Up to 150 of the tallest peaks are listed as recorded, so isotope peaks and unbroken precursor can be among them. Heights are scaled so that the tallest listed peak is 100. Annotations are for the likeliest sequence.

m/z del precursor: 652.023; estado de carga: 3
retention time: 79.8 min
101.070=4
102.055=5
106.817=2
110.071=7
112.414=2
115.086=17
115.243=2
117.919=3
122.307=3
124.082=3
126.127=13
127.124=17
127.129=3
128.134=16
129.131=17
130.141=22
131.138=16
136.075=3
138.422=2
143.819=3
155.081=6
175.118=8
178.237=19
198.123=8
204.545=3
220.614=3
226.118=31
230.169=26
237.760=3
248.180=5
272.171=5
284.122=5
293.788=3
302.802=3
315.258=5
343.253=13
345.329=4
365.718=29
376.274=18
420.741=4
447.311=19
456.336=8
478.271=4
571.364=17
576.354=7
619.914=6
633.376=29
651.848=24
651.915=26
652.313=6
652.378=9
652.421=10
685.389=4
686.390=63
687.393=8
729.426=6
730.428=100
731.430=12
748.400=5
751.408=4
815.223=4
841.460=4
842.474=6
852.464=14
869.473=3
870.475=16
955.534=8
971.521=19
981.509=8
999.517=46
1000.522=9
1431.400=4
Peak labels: 376.274 -> y1 +K(+229.16) | 447.311 -> y2 +A | 576.354 -> y3 +E | 633.376 -> y4 +G | 730.428 -> y5 +P | 365.718 -> y5^2+ | 955.534 -> y7 +PQ | 478.271 -> y7^2+ | 343.253 -> b1 +(+229.16)-I | 456.336 -> b2 +L | 571.364 -> b3 +D | 686.390 -> b4 +D | 870.475 -> b6 +PS | 999.517 -> b7 +E | 841.460 -> y6-17 | 420.741 -> y6-18^2+ | 852.464 -> b6-18 | 981.509 -> b7-18 | 315.258 -> a1 | 842.474 -> a6 | 971.521 -> a7 | 155.081 -> internal PG | 198.123 -> internal PQ-28 | 226.118 -> internal PQ | 284.122 -> internal PGE | 101.070 -> immonium Q | 102.055 -> immonium E | 230.169 -> whole tag | 126.127 -> tag reporter | 127.124 -> tag reporter | 127.129 -> tag reporter | 128.134 -> tag reporter | 129.131 -> tag reporter | 130.141 -> tag reporter | 131.138 -> tag reporter | 687.393 -> b4 isotope | 731.430 -> y5 isotope | 1000.522 -> b7 isotope
Sequence: (+229.16)-ILDDPSEPQPGEAK(+229.16) (confidence 0.99)
Elemental formula: C80[13C]8H142N18[15N]2O29 | Backbone bonds with an ion: 11 of 13 | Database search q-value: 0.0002 | Residues the ladder does not order: P5-S6, P8-Q9

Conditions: The sample analysed here came from Felis catus. Proteins were digested with trypsin. The mass spectrometer used for acquisition was Orbitrap Fusion Lumos.